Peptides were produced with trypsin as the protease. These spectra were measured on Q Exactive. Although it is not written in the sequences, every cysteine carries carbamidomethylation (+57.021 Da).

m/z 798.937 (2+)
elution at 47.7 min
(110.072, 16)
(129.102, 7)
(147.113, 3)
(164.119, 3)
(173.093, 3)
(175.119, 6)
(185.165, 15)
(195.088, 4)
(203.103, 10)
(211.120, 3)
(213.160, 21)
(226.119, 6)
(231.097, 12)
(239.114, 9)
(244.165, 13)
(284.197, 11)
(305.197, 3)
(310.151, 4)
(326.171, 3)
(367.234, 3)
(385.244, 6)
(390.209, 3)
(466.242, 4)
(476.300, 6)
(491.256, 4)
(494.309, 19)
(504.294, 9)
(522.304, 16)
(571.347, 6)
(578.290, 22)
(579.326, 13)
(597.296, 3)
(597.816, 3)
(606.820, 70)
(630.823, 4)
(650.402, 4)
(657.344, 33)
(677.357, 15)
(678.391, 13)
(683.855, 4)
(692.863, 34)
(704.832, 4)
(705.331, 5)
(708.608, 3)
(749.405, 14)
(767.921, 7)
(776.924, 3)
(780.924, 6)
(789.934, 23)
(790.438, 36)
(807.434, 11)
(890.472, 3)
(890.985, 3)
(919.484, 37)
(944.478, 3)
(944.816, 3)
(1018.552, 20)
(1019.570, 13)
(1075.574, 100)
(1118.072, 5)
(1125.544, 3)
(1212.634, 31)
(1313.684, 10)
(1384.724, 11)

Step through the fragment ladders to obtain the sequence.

A precursor at m/z 798.937 with charge 2+ means a neutral mass of 1595.859 Da.

Here is the y series, read from the C-terminus and starting from water plus a proton (19.018):
y1 175.119: +156.101 = R
y 390.209: +215.090 = possibly N + T, or Q + S (order not shown)
y 491.256: +101.047 = T
y 578.290: +87.034 = S
y 677.357: +99.067 = V
y 790.438: +113.081 = L/I
y 919.484: +129.046 = E
y 1018.552: +99.068 = V
y 1075.574: +57.022 = G
y 1212.634: +137.060 = H
y 1313.684: +101.050 = T
y 1384.724: +71.040 = A
From the end of the y ladder to the whole peptide (MH+): 212.14 = possibly L/I + V (order not shown)

b ladder, read from the N-terminal end, beginning with a proton (1.007):
b2 213.160: +212.153 = possibly L/I + V (order not shown)
b3 284.197: +71.037 = A
b4 385.244: +101.047 = T
b5 522.304: +137.060 = H
b6 579.326: +57.022 = G
b7 678.391: +99.065 = V
b8 807.434: +129.043 = E

Together the steps give <gap 212.153>ATHGVELVST<gap 215.090>R, with each open stretch written as its mass. Any L could be I.

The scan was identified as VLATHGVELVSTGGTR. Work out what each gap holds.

212.153: VL, 212.152 by calculation
215.090: GGT, 215.091 by calculation
Total: 1595.863 Da calculated, 1595.859 Da from the precursor.

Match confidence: near certain, 99%
Annotation:
y11 1075.57
y12^2 606.82
y9 919.48
y8 790.44
y14^2 692.86
y13^2 657.34
y12 1212.63
p-H2O^2 789.93
y6 578.29
b2 213.16
y10 1018.55
a5 494.31
b5 522.30
immonium H 110.07
a2 185.17
y7 677.36
y15^2 749.41
b6 579.33
b7 678.39
b3 284.20
y14 1384.72
b8 807.43
y13 1313.68
b5-H2O 504.29
int TH 239.11
b4 385.24
y1 175.12
a7 650.40
y5 491.26
int HG 195.09
y14-H2O^2 683.86
int ATH 310.15
y4 390.21
y12-H2O^2 597.82
int TH-CO 211.12
b4-H2O 367.23
int AT 173.09